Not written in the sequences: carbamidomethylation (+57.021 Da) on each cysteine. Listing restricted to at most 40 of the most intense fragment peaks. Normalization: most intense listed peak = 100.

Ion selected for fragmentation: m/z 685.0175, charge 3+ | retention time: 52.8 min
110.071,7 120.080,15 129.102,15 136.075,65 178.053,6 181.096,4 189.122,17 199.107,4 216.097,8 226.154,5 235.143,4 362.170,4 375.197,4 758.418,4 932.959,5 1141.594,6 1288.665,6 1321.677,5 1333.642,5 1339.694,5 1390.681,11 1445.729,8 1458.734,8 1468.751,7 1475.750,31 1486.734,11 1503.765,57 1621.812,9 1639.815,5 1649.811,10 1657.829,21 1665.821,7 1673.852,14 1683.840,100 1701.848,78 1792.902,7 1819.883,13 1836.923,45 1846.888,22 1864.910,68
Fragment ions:
| m/z | ion |
|---|---|
| 189.122 | y2 +VA |
| 216.097 | b2 +NT |
| 758.418 | b7 |
| 1333.642 | b12 |
| 1701.848 | b16 |
| 1864.910 | b17 +Y |
| 932.959 | b17++ |
| 1673.852 | y16-NH3 |
| 1486.734 | b14-NH3 |
| 1683.840 | b16-H2O |
| 1846.888 | b17-H2O |
| 1836.923 | a17 |
| 181.096 | internal-PT-H2O |
| 199.107 | internal-PT |
| 226.154 | internal-PK |
| 362.170 | internal-PTY |
| 120.080 | Imm-F |
| 136.075 | Imm-Y |
Likeliest peptide: NTFGPKIAGMCRGIPTYVA
ID confidence: probable, 90%
Modified residues: only the fixed ones
Elemental formula: C91H145N25O25S2
Precursor error: +1.1 ppm
Bonds covered: 5 of 18
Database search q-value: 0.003
Species: Mus musculus
Precursor neutral mass: 2052.031 Da

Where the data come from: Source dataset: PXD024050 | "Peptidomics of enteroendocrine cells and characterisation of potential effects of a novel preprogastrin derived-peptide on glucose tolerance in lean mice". The specimen is from Mus musculus. No protease digestion was performed before the peptides were measured. Instrument of acquisition: Q Exactive.